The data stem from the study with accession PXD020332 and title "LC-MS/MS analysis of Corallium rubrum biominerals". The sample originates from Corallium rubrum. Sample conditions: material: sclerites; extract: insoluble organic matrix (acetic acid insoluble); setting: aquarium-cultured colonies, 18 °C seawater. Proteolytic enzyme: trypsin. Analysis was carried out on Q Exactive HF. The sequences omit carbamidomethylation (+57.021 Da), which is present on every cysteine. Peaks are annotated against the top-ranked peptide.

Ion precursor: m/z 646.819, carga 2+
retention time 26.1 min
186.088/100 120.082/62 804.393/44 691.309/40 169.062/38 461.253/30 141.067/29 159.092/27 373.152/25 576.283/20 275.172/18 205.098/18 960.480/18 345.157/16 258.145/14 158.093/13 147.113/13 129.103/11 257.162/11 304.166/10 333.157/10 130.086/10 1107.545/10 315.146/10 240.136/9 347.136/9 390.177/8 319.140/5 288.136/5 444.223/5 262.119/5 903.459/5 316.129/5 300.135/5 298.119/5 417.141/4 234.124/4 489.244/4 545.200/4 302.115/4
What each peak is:
* 186.088 = b2
* 120.082 = immonium F
* 804.393 = y6
* 691.309 = y5
* 169.062 = b2-NH3
* 461.253 = y3
* 159.092 = immonium W
* 373.152 = b4-NH3
* 576.283 = y4
* 275.172 = y2
* 205.098 = int FG
* 960.480 = y8
* 258.145 = y2-NH3
* 158.093 = a2
* 147.113 = y1
* 129.103 = y1-H2O
* 257.162 = y2-H2O
* 304.166 = int FGV
* 333.157 = b3
* 130.086 = y1-NH3
* 1107.545 = y9
* 315.146 = b3-H2O
* 390.177 = b4
* 319.140 = int NFG
* 444.223 = y3-NH3
* 262.119 = int NF
* 903.459 = y7
* 316.129 = b3-NH3
* 417.141 = int N(deam)DW
* 234.124 = int NF-CO
* 489.244 = b5
* 545.200 = int N(deam)DWQ
* 302.115 = int DW
Ranking:
* ANFGVLN(deam)DWQK	99%
Formula: C59H85N15O18
Theoretical neutral mass: 1291.6197 Da
Backbone bonds with an ion: 9 of 10
Precursor neutral mass: 1291.623 Da
Residues the ladder does not order: A1-N2